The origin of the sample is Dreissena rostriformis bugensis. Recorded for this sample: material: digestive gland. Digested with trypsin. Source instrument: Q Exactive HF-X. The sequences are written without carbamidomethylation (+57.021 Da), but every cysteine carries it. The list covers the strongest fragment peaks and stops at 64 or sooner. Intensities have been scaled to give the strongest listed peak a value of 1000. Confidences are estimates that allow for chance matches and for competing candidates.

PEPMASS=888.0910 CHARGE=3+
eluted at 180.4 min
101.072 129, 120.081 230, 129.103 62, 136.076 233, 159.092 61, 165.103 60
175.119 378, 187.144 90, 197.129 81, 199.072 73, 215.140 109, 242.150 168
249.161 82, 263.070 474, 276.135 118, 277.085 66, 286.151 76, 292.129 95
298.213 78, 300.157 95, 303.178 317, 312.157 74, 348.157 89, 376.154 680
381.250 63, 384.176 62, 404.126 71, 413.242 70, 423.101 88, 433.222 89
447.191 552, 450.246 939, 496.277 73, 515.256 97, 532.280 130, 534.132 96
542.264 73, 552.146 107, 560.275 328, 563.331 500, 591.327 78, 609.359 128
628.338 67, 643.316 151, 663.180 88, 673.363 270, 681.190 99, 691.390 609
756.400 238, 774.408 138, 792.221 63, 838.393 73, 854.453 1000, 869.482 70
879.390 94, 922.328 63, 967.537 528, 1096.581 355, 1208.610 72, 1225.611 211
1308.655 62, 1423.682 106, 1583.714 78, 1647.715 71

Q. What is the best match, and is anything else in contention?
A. M[+15.9949]DLALLTLQCDM[+15.9949]EELYQIFQR
Match probability: 0.99

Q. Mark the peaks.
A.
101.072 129 [immonium Q], 120.081 230 [immonium F], 129.103 62 [n/a], 136.076 233 [immonium Y], 159.092 61 [n/a], 165.103 60 [n/a]
175.119 378 [y1+], 187.144 90 [int LT-CO], 197.129 81 [int LT-H2O], 199.072 73 [b2-CH4SO+], 215.140 109 [int LT], 242.150 168 [int LQ]
249.161 82 [n/a], 263.070 474 [b2+], 276.135 118 [int FQ], 277.085 66 [int M[+15.9949]E], 286.151 76 [y2-NH3+], 292.129 95 [int YQ]
298.213 78 [int LAL], 300.157 95 [int DLA], 303.178 317 [y2+], 312.157 74 [b3-CH4SO+], 348.157 89 [a3+], 376.154 680 [b3+]
381.250 63 [n/a], 384.176 62 [n/a], 404.126 71 [int QCD], 413.242 70 [int DLAL], 423.101 88 [int CDM[+15.9949]], 433.222 89 [y3-NH3+]
447.191 552 [b4+], 450.246 939 [y3+], 496.277 73 [b5-CH4SO+], 515.256 97 [n/a], 532.280 130 [a5+], 534.132 96 [n/a]
542.264 73 [b5-H2O+], 552.146 107 [int CDM[+15.9949]E], 560.275 328 [b5+], 563.331 500 [y4+], 591.327 78 [n/a], 609.359 128 [b6-CH4SO+]
628.338 67 [n/a], 643.316 151 [n/a], 663.180 88 [n/a], 673.363 270 [b6+], 681.190 99 [n/a], 691.390 609 [y5+]
756.400 238 [b7-H2O+], 774.408 138 [b7+], 792.221 63 [n/a], 838.393 73 [n/a], 854.453 1000 [y6+], 869.482 70 [b8-H2O+]
879.390 94 [y13-H2O++], 922.328 63 [n/a], 967.537 528 [y7+], 1096.581 355 [y8+], 1208.610 72 [n/a], 1225.611 211 [n/a]
1308.655 62 [y10-CH4SO+], 1423.682 106 [y11-CH4SO+], 1583.714 78 [y12-CH4SO+], 1647.715 71 [y12+]

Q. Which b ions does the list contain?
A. b2, b3, b4, b5, b6 and b7.

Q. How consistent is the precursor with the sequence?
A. The theoretical value, m/z 888.0902, yields a relative error of +0.9 ppm.

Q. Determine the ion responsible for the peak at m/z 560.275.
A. What appears at m/z 560.275 is b5+, namely the first 5 residues (MDLAL), charge 1+.

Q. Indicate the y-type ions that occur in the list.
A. y1, y2, y3, y4, y5, y6, y7, y8 and y12.